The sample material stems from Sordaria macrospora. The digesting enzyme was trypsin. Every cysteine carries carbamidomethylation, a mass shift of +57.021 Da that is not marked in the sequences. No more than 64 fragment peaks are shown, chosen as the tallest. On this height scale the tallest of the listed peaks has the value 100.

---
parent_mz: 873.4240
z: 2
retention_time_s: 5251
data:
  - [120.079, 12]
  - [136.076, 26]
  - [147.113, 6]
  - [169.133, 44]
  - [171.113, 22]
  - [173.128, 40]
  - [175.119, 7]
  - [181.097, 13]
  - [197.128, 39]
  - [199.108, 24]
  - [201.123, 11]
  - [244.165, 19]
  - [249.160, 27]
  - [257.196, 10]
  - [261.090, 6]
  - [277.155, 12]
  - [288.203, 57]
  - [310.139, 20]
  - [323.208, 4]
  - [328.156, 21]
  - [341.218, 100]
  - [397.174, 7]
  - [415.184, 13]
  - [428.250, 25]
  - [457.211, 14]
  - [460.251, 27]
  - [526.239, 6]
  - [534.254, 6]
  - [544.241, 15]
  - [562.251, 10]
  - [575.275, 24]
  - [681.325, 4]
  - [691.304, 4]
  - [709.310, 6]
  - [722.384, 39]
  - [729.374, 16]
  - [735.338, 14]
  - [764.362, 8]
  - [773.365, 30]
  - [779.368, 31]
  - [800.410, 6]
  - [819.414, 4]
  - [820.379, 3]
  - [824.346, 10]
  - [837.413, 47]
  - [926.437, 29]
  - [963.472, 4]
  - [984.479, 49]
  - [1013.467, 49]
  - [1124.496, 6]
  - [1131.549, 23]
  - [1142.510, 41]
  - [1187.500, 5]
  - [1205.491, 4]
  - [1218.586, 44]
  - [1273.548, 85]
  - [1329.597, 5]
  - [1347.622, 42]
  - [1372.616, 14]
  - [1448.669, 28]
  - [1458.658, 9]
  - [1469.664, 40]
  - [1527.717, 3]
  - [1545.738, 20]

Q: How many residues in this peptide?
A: The peptide has 15 residues.

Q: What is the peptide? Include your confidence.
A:
1. TVPTESFFN(+0.98)FFSPPK, confident

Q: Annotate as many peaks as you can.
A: 120.079: immonium F, 147.113: y1, 169.133: VP-CO internal, 171.113: PT-CO internal, 173.128: a2, 181.097: PT-H2O internal, 197.128: VP internal, 199.108: PT internal, 201.123: b2, 244.165: y2, 323.208: y3-H2O, 341.218: y3, 415.184: PTES internal, 428.250: y4, 562.251: PTESF internal, 722.384: y6, 764.362: y13-H2O++, 773.365: y13++, 820.379: y7-NH3, 837.413: y7, 984.479: y8, 1131.549: y9, 1218.586: y10, 1347.622: y11, 1448.669: y12, 1527.717: y13-H2O

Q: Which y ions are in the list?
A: y1, y2, y3, y4, y6, y7, y8, y9, y10, y11, y12 and y13.